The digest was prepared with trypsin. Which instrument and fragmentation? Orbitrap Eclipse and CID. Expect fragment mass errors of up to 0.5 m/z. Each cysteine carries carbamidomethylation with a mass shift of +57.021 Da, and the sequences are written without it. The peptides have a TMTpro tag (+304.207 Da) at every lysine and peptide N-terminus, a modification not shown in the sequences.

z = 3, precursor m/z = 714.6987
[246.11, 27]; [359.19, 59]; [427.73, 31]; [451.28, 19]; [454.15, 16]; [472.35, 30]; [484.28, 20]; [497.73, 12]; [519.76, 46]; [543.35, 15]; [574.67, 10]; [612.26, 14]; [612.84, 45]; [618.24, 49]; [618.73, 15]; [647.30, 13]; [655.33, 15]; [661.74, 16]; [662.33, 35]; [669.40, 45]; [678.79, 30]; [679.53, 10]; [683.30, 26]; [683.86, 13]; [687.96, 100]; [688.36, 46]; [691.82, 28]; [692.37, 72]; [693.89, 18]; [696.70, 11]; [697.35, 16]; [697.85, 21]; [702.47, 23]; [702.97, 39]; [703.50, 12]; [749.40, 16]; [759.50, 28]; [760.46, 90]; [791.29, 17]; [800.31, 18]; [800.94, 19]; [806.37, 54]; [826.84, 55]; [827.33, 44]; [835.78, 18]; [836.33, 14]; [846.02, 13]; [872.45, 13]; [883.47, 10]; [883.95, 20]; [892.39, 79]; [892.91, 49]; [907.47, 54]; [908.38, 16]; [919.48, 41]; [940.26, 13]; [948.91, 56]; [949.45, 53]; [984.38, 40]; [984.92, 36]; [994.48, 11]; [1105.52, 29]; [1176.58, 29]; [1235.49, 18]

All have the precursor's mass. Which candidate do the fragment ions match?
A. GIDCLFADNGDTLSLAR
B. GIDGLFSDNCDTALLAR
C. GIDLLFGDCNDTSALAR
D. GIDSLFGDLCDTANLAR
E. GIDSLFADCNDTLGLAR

Candidate B: GIDGLFSDNCDTALLAR.

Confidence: secure, 99%
Annotation:
  246.11 y_2
  359.19 y_3
  451.28 y_8-18(2+)
  472.35 y_4
  543.35 y_5
  574.67 y_10(2+)
  612.26 b_9(2+)
  618.24 y_11(2+)
  647.30 b_4
  691.82 y_12(2+)
  759.50 y_7
  760.46 b_5
  800.31 b_12(2+)
  826.84 b_13-18(2+)
  835.78 b_13(2+)
  883.47 b_14-18(2+)
  892.39 b_14(2+)
  907.47 b_6
  908.38 b_6+i
  919.48 y_8
  948.91 b_15(2+)
  984.38 b_16(2+)
  994.48 b_7
  1235.49 y_11